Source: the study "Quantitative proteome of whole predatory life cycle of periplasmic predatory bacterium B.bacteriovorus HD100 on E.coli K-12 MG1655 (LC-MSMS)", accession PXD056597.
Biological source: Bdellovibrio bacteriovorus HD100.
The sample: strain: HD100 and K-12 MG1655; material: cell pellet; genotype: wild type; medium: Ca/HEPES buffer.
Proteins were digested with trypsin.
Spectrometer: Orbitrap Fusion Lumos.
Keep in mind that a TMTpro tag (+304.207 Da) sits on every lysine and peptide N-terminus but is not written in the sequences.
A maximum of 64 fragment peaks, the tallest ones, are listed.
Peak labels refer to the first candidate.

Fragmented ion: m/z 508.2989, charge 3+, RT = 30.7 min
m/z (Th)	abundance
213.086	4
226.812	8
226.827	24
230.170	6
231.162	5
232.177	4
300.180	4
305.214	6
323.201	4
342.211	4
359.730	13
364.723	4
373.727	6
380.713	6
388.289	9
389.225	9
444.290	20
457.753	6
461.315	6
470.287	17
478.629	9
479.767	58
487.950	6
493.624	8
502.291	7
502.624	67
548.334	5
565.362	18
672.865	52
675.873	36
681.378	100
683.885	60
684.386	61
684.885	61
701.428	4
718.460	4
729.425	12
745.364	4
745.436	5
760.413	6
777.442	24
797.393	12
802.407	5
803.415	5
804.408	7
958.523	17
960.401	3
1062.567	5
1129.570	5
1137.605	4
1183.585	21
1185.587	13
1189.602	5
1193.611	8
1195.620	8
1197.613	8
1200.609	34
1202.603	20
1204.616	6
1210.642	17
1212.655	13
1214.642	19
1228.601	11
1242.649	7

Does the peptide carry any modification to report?
No, there is none to report.

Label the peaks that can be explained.
- prec-NH3³⁺, 502.62
- b6²⁺, 479.77
- y4, 777.44
- y2, 565.36
- b6, 958.52
- b4-NH3, 729.43
- y4²⁺, 389.23
- prec-H2O³⁺, 502.29
- b4²⁺, 373.73
- b1, 461.32
- y4-NH3, 760.41
- intact tag, 305.21
- y4-NH3²⁺, 380.71
- y2-NH3, 548.33
- y7, 1062.57
- b1²⁺, 231.16
- b3²⁺, 323.20
- b4-H2O²⁺, 364.72

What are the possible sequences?
1. RPSTPDKN	probable, 90%

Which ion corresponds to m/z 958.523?
m/z 958.523 is labelled b6, which refers to the first 6 residues (RPSTPD), charge 1+.

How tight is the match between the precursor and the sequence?
Calculated m/z: 508.2993; error: -0.8 ppm.

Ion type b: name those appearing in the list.
b1, b3, b4 and b6.